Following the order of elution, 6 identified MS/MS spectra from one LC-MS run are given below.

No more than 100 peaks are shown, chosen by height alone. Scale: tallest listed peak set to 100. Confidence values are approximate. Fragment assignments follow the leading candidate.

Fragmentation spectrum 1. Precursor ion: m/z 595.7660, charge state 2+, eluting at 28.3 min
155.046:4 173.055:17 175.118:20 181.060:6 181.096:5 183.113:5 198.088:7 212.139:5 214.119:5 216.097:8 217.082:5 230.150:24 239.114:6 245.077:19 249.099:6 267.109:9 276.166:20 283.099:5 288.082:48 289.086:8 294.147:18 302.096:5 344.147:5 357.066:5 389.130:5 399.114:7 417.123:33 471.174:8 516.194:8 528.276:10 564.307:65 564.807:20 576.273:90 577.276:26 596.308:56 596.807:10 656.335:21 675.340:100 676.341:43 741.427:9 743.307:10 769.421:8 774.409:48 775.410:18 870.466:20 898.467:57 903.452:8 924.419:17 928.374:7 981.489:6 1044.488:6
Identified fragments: 175.118 -> y1 +R, 276.166 -> y2 +T, 576.273 -> y5 +GNE, 675.340 -> y6 +V, 774.409 -> y7 +V, 903.452 -> y8 +E, 173.055 -> b2 +DG, 288.082 -> b3 +D, 417.123 -> b4 +E, 516.194 -> b5 +V, 155.046 -> b2-H2O, 399.114 -> b4-H2O, 389.130 -> a4, 217.082 -> int(DE-CO), 245.077 -> int(DE), 302.096 -> int(GDE), 344.147 -> int(DEV), 289.086 -> b3 isotope, 577.276 -> y5 isotope, 676.341 -> y6 isotope, 775.410 -> y7 isotope
Shortlist: {"DGDEVVGNETR": 0.99}
Modified residues: none

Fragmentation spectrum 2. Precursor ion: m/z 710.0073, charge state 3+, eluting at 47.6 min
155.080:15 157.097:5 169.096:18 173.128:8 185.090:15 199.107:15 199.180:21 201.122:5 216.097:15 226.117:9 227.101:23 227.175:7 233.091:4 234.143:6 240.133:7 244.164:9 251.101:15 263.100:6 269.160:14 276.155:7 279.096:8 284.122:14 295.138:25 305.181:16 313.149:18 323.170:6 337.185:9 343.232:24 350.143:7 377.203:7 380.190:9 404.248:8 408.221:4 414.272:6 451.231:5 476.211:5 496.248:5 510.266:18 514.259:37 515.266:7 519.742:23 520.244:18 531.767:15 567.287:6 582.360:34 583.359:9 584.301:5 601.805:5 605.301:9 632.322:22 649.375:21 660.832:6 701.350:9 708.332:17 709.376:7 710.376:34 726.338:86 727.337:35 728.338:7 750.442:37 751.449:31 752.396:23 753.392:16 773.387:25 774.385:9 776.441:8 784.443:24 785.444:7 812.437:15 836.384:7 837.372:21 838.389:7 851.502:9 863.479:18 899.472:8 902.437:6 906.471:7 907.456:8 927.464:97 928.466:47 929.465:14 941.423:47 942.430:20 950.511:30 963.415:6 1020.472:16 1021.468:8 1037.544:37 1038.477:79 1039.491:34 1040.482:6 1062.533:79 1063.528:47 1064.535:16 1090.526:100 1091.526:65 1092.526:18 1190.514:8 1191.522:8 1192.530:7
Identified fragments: 276.155 -> y2 +EK, 377.203 -> y3 +T, 514.259 -> y4 +H, 726.338 -> y6 +PD, 941.423 -> y8 +SQ, 1038.477 -> y9 +P, 519.742 -> y9 2+, 279.096 -> b2 +YD, 605.301 -> b5 +GIR, 773.387 -> b7 +PA, 927.464 -> b9 +PG, 1090.526 -> b10 +Y, 496.248 -> y4-H2O, 708.332 -> y6-H2O, 836.384 -> y7-H2O, 837.372 -> y7-NH3, 1020.472 -> y9-H2O, 251.101 -> a2, 899.472 -> a9, 1062.533 -> a10, 155.080 -> int(PG), 157.097 -> int(PS-CO), 169.096 -> int(PA), 185.090 -> int(PS), 216.097 -> int(SQ), 226.117 -> int(QP), 295.138 -> int(PSQ-H2O), 313.149 -> int(PSQ), 323.170 -> int(PAPG), 350.143 -> int(PDH), 476.211 -> int(YPSQ), 515.266 -> y4 isotope, 520.244 -> y9 2+ isotope, 727.337 -> y6 isotope, 728.338 -> y6 2nd isotope, 774.385 -> b7 isotope, 928.466 -> b9 isotope, 929.465 -> b9 2nd isotope, 942.430 -> y8 isotope, 1021.468 -> y9-H2O isotope, 1063.528 -> a10 isotope, 1064.535 -> a10 2nd isotope, 1091.526 -> b10 isotope, 1092.526 -> b10 2nd isotope
Shortlist: {"YDGIRPAPGYPSQPDHTEK": 0.99}
Modified residues: none

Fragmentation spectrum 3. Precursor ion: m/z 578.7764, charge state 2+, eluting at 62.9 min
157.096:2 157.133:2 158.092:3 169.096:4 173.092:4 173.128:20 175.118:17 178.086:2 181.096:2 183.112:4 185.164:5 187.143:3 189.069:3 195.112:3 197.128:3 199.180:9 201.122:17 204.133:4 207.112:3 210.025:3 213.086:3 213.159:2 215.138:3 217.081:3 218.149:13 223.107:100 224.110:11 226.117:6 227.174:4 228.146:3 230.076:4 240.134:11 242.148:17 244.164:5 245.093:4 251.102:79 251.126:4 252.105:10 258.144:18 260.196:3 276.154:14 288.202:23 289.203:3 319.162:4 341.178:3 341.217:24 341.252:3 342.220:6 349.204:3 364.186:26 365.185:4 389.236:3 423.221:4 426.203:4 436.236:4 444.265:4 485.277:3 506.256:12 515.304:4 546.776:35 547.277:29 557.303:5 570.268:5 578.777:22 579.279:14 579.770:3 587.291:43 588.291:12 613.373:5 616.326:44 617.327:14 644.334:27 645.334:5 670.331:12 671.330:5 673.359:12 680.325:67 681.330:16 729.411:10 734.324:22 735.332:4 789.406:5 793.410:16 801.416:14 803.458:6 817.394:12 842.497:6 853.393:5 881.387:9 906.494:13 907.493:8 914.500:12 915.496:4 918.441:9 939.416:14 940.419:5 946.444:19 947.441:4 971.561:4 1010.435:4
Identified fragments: 276.154 -> y2 +EK, 423.221 -> y3 +F, 228.146 -> b2 +RA, 587.291 -> b5 +PFD, 734.324 -> b6 +M[+15.9949], 881.387 -> b7 +F, 1010.435 -> b8 +E, 258.144 -> y2-H2O, 506.256 -> y4-CH4SO, 670.331 -> b6-CH4SO, 817.394 -> b7-CH4SO, 853.393 -> a7, 546.776 -> p-CH4SO 2+, 578.777 -> p 2+, 547.277 -> p-CH4SO 2+ isotope, 579.279 -> p 2+ isotope, 588.291 -> b5 isotope, 671.330 -> b6-CH4SO isotope, 735.332 -> b6 isotope
Shortlist: {"RAPFDM[+15.9949]FEK": 0.90}
Modified residues: oxidation on M6

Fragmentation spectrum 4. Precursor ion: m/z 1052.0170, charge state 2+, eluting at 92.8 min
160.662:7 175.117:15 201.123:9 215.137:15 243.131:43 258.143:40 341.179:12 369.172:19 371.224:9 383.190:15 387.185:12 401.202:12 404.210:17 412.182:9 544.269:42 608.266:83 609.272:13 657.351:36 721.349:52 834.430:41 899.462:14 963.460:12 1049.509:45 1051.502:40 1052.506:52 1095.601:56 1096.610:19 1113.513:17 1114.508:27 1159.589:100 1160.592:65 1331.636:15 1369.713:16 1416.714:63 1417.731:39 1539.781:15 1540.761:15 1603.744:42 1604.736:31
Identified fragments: 404.210 -> y4, 608.266 -> y6 +GM[+15.9949], 721.349 -> y7 +I, 834.430 -> y8 +I, 1159.589 -> y11 +PVE, 1331.636 -> y13 +GD, 1603.744 -> y16 +GNT, 243.131 -> b2 +IE, 401.202 -> b4 +TG, 258.143 -> y2-H2O, 387.185 -> y4-NH3, 544.269 -> y6-CH4SO, 657.351 -> y7-CH4SO, 383.190 -> b4-H2O, 215.137 -> a2, 369.172 -> int(GDPV), 609.272 -> y6 isotope, 1160.592 -> y11 isotope, 1604.736 -> y16 isotope
Shortlist: {"IETGVGNTGDPVEIIGM[+15.9949]GAEK": 0.90}
Modified residues: oxidation on M17

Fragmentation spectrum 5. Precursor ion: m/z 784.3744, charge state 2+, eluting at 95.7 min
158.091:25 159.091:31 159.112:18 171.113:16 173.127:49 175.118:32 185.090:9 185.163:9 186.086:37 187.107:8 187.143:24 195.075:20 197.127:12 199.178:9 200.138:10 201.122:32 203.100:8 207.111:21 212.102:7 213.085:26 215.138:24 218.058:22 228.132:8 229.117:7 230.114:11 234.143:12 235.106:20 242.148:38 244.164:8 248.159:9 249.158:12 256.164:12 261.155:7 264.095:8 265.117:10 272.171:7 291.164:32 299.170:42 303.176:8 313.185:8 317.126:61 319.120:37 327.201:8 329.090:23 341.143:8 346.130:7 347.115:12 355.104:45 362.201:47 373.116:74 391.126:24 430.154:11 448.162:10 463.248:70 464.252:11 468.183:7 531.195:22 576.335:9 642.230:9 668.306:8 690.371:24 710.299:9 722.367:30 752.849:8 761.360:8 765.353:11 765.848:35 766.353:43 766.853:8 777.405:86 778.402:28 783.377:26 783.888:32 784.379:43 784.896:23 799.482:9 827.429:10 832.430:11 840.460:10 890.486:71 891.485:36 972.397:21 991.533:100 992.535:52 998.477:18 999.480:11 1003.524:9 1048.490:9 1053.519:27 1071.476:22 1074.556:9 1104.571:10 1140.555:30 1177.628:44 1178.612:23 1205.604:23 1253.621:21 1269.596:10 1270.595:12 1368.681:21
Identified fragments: 234.143 -> y2 +SK, 291.164 -> y3 +G, 362.201 -> y4 +A, 463.248 -> y5 +T, 576.335 -> y6 +I, 690.371 -> y7 +N, 777.405 -> y8 +S, 890.486 -> y9 +I, 991.533 -> y10 +T, 391.126 -> b3 +ETC[+57.0215], 213.085 -> b2-H2O, 373.116 -> b3-H2O, 203.100 -> a2, 212.102 -> int(TAG-H2O), 230.114 -> int(TAG), 430.154 -> int(TC[+57.0215]W-H2O), 448.162 -> int(TC[+57.0215]W), 159.091 -> W immonium, 464.252 -> y5 isotope, 778.402 -> y8 isotope, 891.485 -> y9 isotope, 992.535 -> y10 isotope
Shortlist: {"ETC[+57.0215]WTISNITAGSK": 0.99}
Modified residues: carbamidomethylation on C3

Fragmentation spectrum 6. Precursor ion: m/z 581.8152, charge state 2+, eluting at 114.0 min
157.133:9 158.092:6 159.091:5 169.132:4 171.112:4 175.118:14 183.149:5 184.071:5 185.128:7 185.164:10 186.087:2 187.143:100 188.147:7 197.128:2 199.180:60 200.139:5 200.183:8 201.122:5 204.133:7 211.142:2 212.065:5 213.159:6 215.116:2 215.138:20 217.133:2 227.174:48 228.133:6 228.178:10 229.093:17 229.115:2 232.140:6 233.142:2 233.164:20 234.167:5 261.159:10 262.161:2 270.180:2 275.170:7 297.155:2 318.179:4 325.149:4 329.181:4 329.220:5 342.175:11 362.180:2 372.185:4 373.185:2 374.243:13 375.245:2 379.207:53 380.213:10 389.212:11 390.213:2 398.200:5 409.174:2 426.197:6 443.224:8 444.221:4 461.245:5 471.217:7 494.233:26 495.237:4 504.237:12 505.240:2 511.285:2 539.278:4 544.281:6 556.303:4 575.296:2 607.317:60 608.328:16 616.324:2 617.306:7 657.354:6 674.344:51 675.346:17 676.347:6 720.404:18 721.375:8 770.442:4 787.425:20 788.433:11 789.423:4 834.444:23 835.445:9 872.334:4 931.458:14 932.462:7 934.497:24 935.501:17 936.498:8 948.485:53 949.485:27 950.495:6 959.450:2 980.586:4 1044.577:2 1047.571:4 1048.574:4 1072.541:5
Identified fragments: 175.118 -> y1 +R, 232.140 -> y2 +G, 379.207 -> y3 +F, 494.233 -> y4 +D, 607.317 -> y5 +L, 720.404 -> y6 +L, 834.444 -> y7 +N, 948.485 -> y8 +N, 215.138 -> b2 +TL, 329.181 -> b3 +N, 443.224 -> b4 +N, 556.303 -> b5 +L, 158.092 -> y1-NH3, 215.116 -> y2-NH3, 362.180 -> y3-NH3, 931.458 -> y8-NH3, 197.128 -> b2-H2O, 426.197 -> b4-NH3, 539.278 -> b5-NH3, 187.143 -> a2, 199.180 -> int(LL-CO), 200.139 -> int(LN-CO), 201.122 -> int(LD-CO), 227.174 -> int(LL), 228.133 -> int(LN), 229.093 -> int(NN), 229.115 -> int(LD), 342.175 -> int(LNN), 188.147 -> a2 isotope, 200.183 -> int(LL-CO) isotope, 228.178 -> int(LL) isotope, 233.142 -> y2 isotope, 380.213 -> y3 isotope, 495.237 -> y4 isotope, 835.445 -> y7 isotope, 932.462 -> y8-NH3 isotope, 949.485 -> y8 isotope, 950.495 -> y8 2nd isotope
Shortlist: {"TLNNLLDFGR": 0.99}
Modified residues: none

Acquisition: Digestion enzyme: trypsin. The experiment used Q Exactive as its mass spectrometer.